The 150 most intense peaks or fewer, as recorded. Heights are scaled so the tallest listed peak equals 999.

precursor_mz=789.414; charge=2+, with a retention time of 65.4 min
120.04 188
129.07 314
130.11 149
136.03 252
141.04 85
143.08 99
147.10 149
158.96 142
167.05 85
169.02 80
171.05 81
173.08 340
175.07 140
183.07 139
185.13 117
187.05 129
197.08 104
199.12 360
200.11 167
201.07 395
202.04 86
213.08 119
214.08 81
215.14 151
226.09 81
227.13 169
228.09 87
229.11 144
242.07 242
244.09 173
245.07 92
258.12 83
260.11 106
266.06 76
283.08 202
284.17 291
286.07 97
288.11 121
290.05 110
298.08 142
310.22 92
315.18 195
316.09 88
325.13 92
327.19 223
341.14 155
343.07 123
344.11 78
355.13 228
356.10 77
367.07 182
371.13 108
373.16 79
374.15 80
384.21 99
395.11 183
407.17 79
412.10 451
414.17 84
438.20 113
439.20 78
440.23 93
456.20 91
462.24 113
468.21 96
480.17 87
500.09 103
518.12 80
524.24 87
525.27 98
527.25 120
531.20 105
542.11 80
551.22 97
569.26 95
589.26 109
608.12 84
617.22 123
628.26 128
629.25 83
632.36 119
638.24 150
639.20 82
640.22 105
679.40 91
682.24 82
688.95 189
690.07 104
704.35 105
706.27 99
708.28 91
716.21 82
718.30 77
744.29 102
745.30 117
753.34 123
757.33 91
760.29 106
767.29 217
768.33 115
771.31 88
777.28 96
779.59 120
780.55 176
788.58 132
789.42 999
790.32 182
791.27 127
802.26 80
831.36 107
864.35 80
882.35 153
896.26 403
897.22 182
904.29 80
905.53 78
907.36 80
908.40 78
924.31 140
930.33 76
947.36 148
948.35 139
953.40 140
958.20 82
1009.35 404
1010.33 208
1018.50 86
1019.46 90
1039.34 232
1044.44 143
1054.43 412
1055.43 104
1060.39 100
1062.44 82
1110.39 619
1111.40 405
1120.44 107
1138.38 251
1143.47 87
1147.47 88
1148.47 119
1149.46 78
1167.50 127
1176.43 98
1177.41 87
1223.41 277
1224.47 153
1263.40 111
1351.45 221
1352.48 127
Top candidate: LLGALTLEENE[+57.0215]YR - 0.55
Fragment assignments:
136.03  Y immonium
175.07  y1
199.12  a2
227.13  b2
266.06  b3-H2O
284.17  b3
355.13  b4
356.10  b4 13C
440.23  a5
468.21  b5
524.24  y3
551.22  b6-H2O
569.26  b6
638.24  y4
639.20  y4 13C
767.29  y5
768.33  y5 13C
780.55  parent-H2O++
896.26  y6
897.22  y6 13C
1009.35  y7
1010.33  y7 13C
1054.43  b10
1055.43  b10 13C
1110.39  y8
1111.40  y8 13C
1223.41  y9
1224.47  y9 13C
1351.45  y11
1352.48  y11 13C

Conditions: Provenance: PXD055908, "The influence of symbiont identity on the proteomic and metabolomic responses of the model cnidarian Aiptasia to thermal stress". Biological source: Exaiptasia diaphana. Sample conditions: material: host tissue fraction (symbionts removed). The protease used was trypsin. The peptide ions were fragmented by HCD; the mass spectrometer was Orbitrap Fusion Lumos. Fragments were measured at unit resolution, so match them within 0.5 m/z.